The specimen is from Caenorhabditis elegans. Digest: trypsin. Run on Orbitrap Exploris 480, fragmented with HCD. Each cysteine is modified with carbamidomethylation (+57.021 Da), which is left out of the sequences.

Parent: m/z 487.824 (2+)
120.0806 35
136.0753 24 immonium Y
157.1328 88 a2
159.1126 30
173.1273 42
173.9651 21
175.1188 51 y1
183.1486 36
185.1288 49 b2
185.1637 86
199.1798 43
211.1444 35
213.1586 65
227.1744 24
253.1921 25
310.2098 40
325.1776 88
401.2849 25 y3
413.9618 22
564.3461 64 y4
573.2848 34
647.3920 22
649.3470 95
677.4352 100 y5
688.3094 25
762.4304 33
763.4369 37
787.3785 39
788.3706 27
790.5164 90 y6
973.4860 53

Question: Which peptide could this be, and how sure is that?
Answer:
1) ALILYLIR (99%)

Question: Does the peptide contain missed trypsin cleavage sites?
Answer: No.